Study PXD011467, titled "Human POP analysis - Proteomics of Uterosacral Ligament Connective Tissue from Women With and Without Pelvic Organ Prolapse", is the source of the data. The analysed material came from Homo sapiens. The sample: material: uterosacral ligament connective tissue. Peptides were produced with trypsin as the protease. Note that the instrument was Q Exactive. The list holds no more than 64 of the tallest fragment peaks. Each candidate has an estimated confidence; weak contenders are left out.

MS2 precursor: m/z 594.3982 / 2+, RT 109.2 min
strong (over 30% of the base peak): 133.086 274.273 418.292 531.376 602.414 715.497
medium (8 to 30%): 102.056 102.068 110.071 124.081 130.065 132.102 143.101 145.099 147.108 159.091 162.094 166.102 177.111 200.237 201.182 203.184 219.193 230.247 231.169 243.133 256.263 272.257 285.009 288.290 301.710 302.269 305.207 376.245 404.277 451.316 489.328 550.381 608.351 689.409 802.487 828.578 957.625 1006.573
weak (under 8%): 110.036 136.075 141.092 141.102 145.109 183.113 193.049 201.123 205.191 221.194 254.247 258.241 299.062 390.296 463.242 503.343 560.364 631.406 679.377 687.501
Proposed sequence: (itraq8)-LIALLEVL
Posterior probability: 0.90
Alternative assignments: (itraq8)-LLALLEVL (0.10)
The I/L forms fit the peaks equally well.
Modifications: an iTRAQ 8-plex tag on the N-terminus
Elemental formula: C50[13C]7H102N11[15N]O14
Precursor mass error: -2.1 ppm
Bond coverage: 7 of 7
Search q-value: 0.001
Cleavage: one end was not made by the enzyme
Residues whose order the peaks leave open: none
What each peak is (top candidate):
- 102.06: immonium E
- 132.10: y1
- 231.17: y2
- 390.30: a1
- 418.29: b1
- 531.38: b2
- 602.41: b3
- 687.50: a4
- 715.50: b4
- 828.58: b5
- 957.63: b6